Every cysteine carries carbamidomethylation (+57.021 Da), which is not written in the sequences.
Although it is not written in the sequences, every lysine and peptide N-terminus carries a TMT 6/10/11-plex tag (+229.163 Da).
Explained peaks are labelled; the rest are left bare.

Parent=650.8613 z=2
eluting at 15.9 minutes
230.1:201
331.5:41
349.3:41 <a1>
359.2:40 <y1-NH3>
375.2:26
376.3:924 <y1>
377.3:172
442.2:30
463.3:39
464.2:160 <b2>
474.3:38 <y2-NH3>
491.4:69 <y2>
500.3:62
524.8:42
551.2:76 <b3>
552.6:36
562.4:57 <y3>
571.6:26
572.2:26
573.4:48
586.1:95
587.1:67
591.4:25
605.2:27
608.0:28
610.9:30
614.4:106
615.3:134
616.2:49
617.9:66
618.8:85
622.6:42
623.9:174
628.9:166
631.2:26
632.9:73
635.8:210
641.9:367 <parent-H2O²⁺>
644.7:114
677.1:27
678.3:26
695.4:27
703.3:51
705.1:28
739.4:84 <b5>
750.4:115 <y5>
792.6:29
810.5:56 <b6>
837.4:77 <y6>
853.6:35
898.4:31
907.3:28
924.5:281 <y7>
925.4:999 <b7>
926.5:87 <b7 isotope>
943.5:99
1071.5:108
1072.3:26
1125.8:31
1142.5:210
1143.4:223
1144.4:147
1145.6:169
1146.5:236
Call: FSSTSADK 0.98
Modified residues: only the fixed ones
Elemental formula: C51[13C]8H95N11[15N]2O19
Calculated mass: 1299.7076 Da
Precursor mass error: +0.3 ppm
Matched intensity: 48%
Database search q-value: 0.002
Observed mass: 1299.708 Da

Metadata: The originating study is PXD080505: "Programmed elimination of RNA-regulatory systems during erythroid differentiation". The study covers Homo sapiens and Mus musculus. Experimental condition: material: sorted blood reticulocytes; method: TMT multiplexed, SPS-MS3 with FAIMS; fraction: BPRP fraction 07. Protein digestion was performed with trypsin. Fragmentation mode: CID. Fragments were measured at unit resolution, so match them within 0.5 m/z.